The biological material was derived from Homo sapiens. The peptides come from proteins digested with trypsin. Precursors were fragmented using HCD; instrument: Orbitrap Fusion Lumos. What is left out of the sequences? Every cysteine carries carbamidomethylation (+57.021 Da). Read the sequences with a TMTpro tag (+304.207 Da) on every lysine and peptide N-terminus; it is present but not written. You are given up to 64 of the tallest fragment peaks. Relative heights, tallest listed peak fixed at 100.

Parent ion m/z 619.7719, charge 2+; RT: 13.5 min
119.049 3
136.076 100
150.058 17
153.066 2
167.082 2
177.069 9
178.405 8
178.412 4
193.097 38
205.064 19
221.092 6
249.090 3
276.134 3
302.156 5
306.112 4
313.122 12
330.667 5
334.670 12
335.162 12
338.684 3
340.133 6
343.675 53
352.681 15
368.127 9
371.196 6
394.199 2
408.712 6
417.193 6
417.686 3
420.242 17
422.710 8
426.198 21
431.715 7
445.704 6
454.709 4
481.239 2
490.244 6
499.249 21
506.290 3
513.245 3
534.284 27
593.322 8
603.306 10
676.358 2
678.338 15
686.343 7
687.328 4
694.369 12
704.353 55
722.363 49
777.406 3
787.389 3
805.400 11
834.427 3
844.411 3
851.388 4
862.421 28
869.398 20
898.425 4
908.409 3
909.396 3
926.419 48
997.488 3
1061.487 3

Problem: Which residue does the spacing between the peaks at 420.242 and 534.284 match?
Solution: Gap: 114.042 | Match: asparagine (N) | Residue mass: 114.043

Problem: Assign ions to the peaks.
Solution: y1 +M 150.058, y2 +Y 313.122, b1 +D 420.242, b2 +N 534.284, b4 +ST 722.363, b5 +M(+15.99) 869.398, b6 +G 926.419, b3-H2O 603.306, b4-H2O 704.353, b5-CH4SO 805.400, b5-H2O 851.388, b6-CH4SO 862.421, b6-H2O 908.409, b6-NH3 909.396, a2 506.290, a3 593.322, a4 694.369, a6 898.425, internal M(+15.99)G-CO 177.069, internal GY-CO 193.097, internal M(+15.99)G 205.064, internal GY 221.092, internal TM(+15.99) 249.090, internal TM(+15.99)G 306.112, internal M(+15.99)GY 368.127, Y immonium 136.076

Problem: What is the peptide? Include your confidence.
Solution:
1. DNSTM(+15.99)GYM 99%

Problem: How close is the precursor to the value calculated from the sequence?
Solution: m/z calculated: 619.7713. Resulting error: +1.0 ppm.

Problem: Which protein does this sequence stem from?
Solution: Heat shock protein HSP 90-alpha (HSP90AA1, P07900), residues 621 to 628 (other genes whose proteins hold it: 2).

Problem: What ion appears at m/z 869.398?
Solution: m/z 869.398 is assigned as b5, that is, the first 5 residues (DNSTM), charge 1+.